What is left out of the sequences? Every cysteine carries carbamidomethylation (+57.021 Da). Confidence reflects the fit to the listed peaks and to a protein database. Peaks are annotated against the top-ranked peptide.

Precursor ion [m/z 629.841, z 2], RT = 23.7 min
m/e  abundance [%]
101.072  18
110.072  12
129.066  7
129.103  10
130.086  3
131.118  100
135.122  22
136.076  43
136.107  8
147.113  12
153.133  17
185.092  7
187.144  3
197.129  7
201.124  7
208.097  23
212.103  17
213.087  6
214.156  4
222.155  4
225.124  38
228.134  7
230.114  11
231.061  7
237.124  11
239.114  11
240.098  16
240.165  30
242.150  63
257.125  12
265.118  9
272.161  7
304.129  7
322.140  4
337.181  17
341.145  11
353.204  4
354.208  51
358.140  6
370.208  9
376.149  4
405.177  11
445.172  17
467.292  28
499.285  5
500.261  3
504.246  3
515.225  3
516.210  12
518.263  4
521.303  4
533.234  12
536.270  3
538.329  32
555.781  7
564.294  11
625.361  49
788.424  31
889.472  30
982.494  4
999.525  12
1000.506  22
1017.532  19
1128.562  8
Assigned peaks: {"153.133": "y1", "240.165": "y2", "354.208": "y3", "467.292": "y4", "538.329": "y5", "625.361": "y6", "788.424": "y7", "889.472": "y8", "1017.532": "y9", "242.150": "b2", "370.208": "b3", "135.122": "y1-H2O", "136.107": "y1-NH3", "222.155": "y2-H2O", "337.181": "y3-NH3", "521.303": "y5-NH3", "999.525": "y9-H2O", "1000.506": "y9-NH3", "500.261": "y9-H2O 2+", "1128.562": "y10-NH3", "564.294": "y10-H2O 2+", "225.124": "b2-NH3", "214.156": "a2", "212.103": "QT-H2O internal", "228.134": "LN internal", "230.114": "QT internal", "237.124": "TY-CO internal", "257.125": "QQ internal", "265.118": "TY internal", "272.161": "SAL internal", "304.129": "YSA-H2O internal", "322.140": "YSA internal", "101.072": "Q immonium", "136.076": "Y immonium"}
Hits:
  LQQTYSALNSK[Label:13C(6)]	0.99
Modifications: a heavy SILAC label on K11 | Share of listed intensity explained: 66% | Cleavages seen: 9 of 10 | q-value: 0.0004 | Protein match: Ras GTPase-activating-like protein IQGAP1 (Iqgap1, Q9JKF1) | Position in protein: 1506-1516

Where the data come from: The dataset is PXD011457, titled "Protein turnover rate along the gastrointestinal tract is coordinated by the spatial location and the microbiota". The sample comes from Mus musculus. Sample details: treatment: germ-free. The proteins had been digested by trypsin. Fragmented using HCD.